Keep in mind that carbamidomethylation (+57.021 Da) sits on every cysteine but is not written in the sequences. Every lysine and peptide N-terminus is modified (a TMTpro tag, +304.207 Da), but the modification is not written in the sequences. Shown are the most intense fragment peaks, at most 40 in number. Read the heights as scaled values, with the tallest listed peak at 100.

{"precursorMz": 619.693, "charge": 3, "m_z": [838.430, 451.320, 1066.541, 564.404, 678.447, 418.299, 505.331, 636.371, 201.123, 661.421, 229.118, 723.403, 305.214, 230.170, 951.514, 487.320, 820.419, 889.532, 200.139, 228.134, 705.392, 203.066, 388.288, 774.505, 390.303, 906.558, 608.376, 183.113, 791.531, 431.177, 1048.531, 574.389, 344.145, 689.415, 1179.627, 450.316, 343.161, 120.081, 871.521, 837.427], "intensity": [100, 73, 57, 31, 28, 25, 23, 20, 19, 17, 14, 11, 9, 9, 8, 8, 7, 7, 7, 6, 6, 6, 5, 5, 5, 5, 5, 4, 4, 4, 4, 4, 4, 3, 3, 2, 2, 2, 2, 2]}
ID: ISMSDIDLNLK 99%
PTMs: only the fixed ones
Calculated monoisotopic mass: 1856.0574 Da
Intensity explained: 94%
Bond coverage: 10 of 10
Neutral mass: 1856.057 Da
Order taken from the database: none
Assigned peaks: b5 838.43 | y1 451.32 | b7 1066.54 | y2 564.40 | y3 678.45 | b1 418.30 | b2 505.33 | b3 636.37 | int DI-28 201.12 | y3-17 661.42 | int DI 229.12 | b4 723.40 | intact tag 305.21 | b6 951.51 | b2-18 487.32 | b5-18 820.42 | y5-17 889.53 | int LN-28 200.14 | int LN 228.13 | b4-18 705.39 | int SD 203.07 | y4-17 774.51 | a1 390.30 | y5 906.56 | a3 608.38 | y4 791.53 | int SDID 431.18 | b7-18 1048.53 | int DID 344.15 | b8 1179.63 | int DLN 343.16

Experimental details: This one is from Python bivittatus. The sample: material: heart ventricle tissue; mixed: pooled feeding timepoints (TMT multiplex). Enzyme: trypsin. Mass spectrometer used: Q Exactive HF-X. The peak lists were processed by MaxQuant, which moves fragments of known charge to their 1+ m/z.